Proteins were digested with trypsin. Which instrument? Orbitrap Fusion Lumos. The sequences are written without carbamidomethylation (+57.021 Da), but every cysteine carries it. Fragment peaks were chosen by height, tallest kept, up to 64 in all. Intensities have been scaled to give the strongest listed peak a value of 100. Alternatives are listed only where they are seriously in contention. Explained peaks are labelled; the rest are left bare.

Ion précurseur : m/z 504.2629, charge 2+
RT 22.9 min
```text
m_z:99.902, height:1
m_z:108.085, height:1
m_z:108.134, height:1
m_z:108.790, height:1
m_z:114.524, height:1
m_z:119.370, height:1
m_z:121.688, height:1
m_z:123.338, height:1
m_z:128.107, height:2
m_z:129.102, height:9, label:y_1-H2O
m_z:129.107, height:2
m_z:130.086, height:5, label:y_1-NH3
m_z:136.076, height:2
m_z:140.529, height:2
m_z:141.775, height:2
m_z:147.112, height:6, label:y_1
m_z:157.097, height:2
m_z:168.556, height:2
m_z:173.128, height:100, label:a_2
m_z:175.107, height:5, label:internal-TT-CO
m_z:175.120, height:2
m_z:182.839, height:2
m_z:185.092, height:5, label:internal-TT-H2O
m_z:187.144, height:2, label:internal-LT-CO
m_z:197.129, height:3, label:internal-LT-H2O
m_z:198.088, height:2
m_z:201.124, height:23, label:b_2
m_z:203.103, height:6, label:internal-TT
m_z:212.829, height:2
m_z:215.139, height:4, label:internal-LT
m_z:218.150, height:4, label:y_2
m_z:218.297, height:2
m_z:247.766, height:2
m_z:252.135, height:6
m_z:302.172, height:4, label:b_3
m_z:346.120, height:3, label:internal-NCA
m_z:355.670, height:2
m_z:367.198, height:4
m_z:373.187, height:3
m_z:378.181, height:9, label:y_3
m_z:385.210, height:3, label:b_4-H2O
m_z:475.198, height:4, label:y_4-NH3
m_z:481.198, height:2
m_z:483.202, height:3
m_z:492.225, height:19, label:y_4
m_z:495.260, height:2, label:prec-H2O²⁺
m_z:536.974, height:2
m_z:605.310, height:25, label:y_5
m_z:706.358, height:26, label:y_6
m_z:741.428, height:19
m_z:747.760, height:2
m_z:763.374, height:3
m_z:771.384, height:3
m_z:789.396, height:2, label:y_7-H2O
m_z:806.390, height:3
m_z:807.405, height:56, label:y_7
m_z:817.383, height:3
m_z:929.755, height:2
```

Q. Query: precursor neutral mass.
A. Subtract 1.00728 from the m/z and multiply the result by 2: 1006.511 Da.

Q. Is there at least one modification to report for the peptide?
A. The answer is no.

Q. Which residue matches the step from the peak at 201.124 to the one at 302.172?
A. Observed 101.048, residue mass 101.048, matched to threonine (T).

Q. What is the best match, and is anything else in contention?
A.
* SLTTLNCAK [near certain, 99%]